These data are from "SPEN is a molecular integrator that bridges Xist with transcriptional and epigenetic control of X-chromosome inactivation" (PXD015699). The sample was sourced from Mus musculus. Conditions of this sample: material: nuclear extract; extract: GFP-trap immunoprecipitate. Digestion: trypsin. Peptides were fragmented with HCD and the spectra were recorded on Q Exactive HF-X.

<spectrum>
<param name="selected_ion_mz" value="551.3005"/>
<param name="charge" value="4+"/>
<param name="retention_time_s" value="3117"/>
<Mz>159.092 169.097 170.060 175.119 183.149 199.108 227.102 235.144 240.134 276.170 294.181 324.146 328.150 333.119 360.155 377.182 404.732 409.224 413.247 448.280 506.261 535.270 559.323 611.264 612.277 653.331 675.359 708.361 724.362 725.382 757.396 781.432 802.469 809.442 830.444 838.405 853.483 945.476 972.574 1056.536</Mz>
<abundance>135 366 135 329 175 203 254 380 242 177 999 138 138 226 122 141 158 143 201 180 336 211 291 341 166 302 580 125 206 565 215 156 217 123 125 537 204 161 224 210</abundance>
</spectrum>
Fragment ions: y2 +FK 294.18, y4 +PD 506.26, y5 +F 653.33, y6 +K 781.43, y12^2 675.36, b8 853.48, y2-H2O 276.17, b2-H2O 240.13, internal PET 328.15, internal FPD 360.16
Candidate: KEAEKPAVPETAGIKFPDFK
Match confidence: fairly confident
Next best: nothing close
Modified residues: none | Elemental formula: C102H160N24O30 | Intensity explained: 32% | Bond coverage: 5 of 19 | Protein: DNA methyltransferase 1-associated protein 1 (Dmap1, Q9JI44) | Protein positions: 297-316 | Organism: Mus musculus